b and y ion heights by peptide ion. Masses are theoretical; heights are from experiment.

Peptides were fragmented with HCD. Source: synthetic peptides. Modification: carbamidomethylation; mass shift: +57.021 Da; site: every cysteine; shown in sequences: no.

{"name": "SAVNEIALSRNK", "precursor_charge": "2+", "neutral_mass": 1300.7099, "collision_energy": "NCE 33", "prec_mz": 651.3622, "masses": [147.113, 159.076, 258.145, 261.156, 372.188, 401.251, 417.257, 465.772, 501.230, 504.289, 522.793, 572.328, 607.846, 614.314, 617.373, 685.352, 688.410, 801.494, 930.537, 1041.569, 1044.580, 1143.648, 1155.612], "heights": [2.0, 25.0, 15.0, 4.0, 8.0, 2.0, 6.0, 3.0, 21.0, 26.0, 18.0, 16.0, 4.0, 3.0, 31.0, 1.0, 100.0, 61.0, 31.0, 3.0, 55.0, 8.0, 2.0], "assignment": ["y1", "b2", "b3", "y2", "b4", "y7^2", "y3", "y8^2", "b5", "y4", "y9^2", "y10^2", "y11^2", "b6", "y5", "b7", "y6", "y7", "y8", "b10", "y9", "y10", "b11"]}

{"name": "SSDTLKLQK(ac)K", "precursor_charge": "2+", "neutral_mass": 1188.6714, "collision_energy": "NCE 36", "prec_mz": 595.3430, "masses": [147.113, 175.071, 290.098, 317.218, 343.732, 391.146, 400.274, 445.277, 450.797, 504.230, 508.311, 551.827, 558.361, 632.325, 686.456, 745.409, 799.540, 873.468, 900.588, 1015.615, 1043.573, 1102.647], "heights": [32.0, 41.0, 28.0, 86.0, 13.0, 53.0, 11.0, 30.0, 29.0, 17.0, 24.0, 31.0, 98.0, 5.0, 100.0, 23.0, 47.0, 14.0, 26.0, 24.0, 5.0, 3.0], "assignment": ["y1", "b2", "b3", "y2", "y5^2", "b4", "y6^2", "y3", "y7^2", "b5", "y8^2", "y9^2", "y4", "b6", "y5", "b7", "y6", "b8", "y7", "y8", "b9", "y9"]}

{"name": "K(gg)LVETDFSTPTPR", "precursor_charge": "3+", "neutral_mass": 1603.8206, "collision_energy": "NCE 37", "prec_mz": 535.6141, "masses": [175.119, 235.640, 272.172, 356.229, 373.219, 455.298, 470.272, 571.320, 584.340, 658.352, 685.388, 800.415, 805.420], "heights": [20.0, 30.0, 22.0, 17.0, 12.0, 22.0, 100.0, 26.0, 13.0, 32.0, 6.0, 28.0, 6.0], "assignment": ["y1", "y4^2", "y2", "b2", "y3", "b3", "y4", "y5", "b4", "y6", "b5", "b6", "y7"]}

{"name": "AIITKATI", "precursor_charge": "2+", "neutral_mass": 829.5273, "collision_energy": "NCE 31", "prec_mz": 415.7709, "masses": [132.102, 185.128, 233.150, 323.710, 432.282, 533.329, 646.413], "heights": [21.0, 60.0, 5.0, 9.0, 43.0, 81.0, 100.0], "assignment": ["y1", "b2", "y2", "y6^2", "y4", "y5", "y6"]}

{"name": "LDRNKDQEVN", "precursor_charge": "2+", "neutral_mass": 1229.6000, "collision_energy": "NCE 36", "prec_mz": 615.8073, "masses": [133.061, 229.118, 232.129, 371.696, 385.219, 435.725, 499.262, 500.246, 549.781, 627.357, 742.384, 870.443, 999.485], "heights": [88.0, 21.0, 19.0, 44.0, 12.0, 35.0, 33.0, 86.0, 30.0, 41.0, 100.0, 33.0, 81.0], "assignment": ["y1", "b2", "y2", "b6^2", "b3", "b7^2", "b4", "b8^2", "b9^2", "b5", "b6", "b7", "b8"]}

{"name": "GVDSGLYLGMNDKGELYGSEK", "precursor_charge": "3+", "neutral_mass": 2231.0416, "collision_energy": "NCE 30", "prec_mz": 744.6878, "masses": [147.113, 157.097, 272.124, 276.155, 359.156, 363.187, 416.178, 420.209, 505.761, 529.262, 583.272, 620.296, 685.816, 692.325, 696.356, 714.327, 770.869, 825.399, 852.401, 882.420, 908.943, 937.454, 980.970, 1010.515, 1038.483, 1125.542, 1239.585, 1370.626, 1427.647, 1540.731, 1703.795], "heights": [15.0, 38.0, 19.0, 4.0, 7.0, 5.0, 6.0, 15.0, 2.0, 6.0, 11.0, 11.0, 8.0, 3.0, 9.0, 54.0, 57.0, 3.0, 93.0, 18.0, 27.0, 53.0, 44.0, 11.0, 100.0, 6.0, 12.0, 6.0, 24.0, 6.0, 2.0], "assignment": ["y1", "b2", "b3", "y2", "b4", "y3", "b5", "y4", "y9^2", "b6", "y5", "y11^2", "y12^2", "b7", "y6", "y13^2", "y14^2", "y7", "y15^2", "y8", "y16^2", "y17^2", "y18^2", "y9", "y19^2", "y10", "y11", "y12", "y13", "y14", "y15"]}

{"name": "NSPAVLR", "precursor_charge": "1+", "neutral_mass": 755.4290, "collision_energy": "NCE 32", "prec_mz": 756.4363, "masses": [175.119, 202.082, 288.203, 299.135, 370.172, 387.271, 469.241, 555.361, 582.325], "heights": [100.0, 11.0, 19.0, 10.0, 46.0, 6.0, 37.0, 19.0, 9.0], "assignment": ["y1", "b2", "y2", "b3", "b4", "y3", "b5", "y5", "b6"]}

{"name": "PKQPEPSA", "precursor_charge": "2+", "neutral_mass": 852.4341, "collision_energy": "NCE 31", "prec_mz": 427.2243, "masses": [177.087, 226.155, 274.140, 290.658, 339.184, 354.214, 382.701, 451.266, 500.235, 580.309, 756.389], "heights": [22.0, 41.0, 100.0, 18.0, 35.0, 50.0, 10.0, 13.0, 7.0, 33.0, 12.0], "assignment": ["y2", "b2", "y3", "b5^2", "b6^2", "b3", "b7^2", "b4", "y5", "b5", "y7"]}

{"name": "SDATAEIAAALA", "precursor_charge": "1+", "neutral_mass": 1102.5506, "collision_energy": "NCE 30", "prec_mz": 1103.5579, "masses": [274.103, 446.188, 575.231, 688.315, 759.352, 830.389, 901.426], "heights": [20.0, 33.0, 100.0, 47.0, 70.0, 70.0, 38.0], "assignment": ["b3", "b5", "b6", "b7", "b8", "b9", "b10"]}

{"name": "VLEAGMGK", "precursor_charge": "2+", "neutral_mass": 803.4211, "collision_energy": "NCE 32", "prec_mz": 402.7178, "masses": [147.113, 204.134, 213.160, 335.175, 342.202, 353.184, 392.196, 463.233, 592.276, 705.360], "heights": [13.0, 62.0, 36.0, 21.0, 1.0, 3.0, 42.0, 59.0, 100.0, 54.0], "assignment": ["y1", "y2", "b2", "y3", "b3", "y7^2", "y4", "y5", "y6", "y7"]}